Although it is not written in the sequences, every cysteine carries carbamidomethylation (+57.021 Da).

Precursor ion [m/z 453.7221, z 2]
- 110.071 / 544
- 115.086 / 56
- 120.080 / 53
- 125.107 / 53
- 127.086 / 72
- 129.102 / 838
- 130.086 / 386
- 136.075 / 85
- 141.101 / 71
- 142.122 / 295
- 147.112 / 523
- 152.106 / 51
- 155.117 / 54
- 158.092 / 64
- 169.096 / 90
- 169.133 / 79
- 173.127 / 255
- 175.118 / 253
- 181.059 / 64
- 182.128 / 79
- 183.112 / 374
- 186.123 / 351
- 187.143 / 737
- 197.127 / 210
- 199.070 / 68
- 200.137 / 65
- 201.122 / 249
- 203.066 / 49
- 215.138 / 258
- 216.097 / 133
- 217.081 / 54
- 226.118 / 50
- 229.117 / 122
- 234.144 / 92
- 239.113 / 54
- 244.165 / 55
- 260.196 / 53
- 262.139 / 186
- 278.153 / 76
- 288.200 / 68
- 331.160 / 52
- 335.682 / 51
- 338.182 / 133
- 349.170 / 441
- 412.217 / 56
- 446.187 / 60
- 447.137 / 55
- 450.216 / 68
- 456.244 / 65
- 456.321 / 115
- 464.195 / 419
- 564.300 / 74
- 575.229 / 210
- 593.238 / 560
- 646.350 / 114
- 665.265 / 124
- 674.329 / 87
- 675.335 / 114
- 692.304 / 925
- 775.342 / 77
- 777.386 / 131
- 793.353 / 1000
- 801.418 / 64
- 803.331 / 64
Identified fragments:
147.112	y1
262.139	y2
349.170	y3
464.195	y4
593.238	y5
692.304	y6
793.353	y7
215.138	b2
129.102	y1-H2O
130.086	y1-NH3
331.160	y3-H2O
446.187	y4-H2O
575.229	y5-H2O
775.342	y7-H2O
197.127	b2-H2O
187.143	a2
173.127	internal-TV-CO
183.112	internal-TV-H2O
201.122	internal-TV
203.066	internal-DS
229.117	internal-VE
Best candidate: ITVEDSDK [99%]
Calculated mass: 905.4342 Da | Matched intensity: 64% | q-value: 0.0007 | Protein: Mitochondrial disaggregase (CLPB, Q9H078) | Species: Homo sapiens | Measured neutral mass: 905.430 Da

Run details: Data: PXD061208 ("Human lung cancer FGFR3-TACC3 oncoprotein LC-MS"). The sample was obtained from Homo sapiens. Experimental condition: strain: A549; material: cell lysate immunoprecipitate; extract: anti-FLAG immunoprecipitation. Proteins were cut into peptides with trypsin. The fragmentation method was HCD, and the measurements were made on Orbitrap Exploris 480.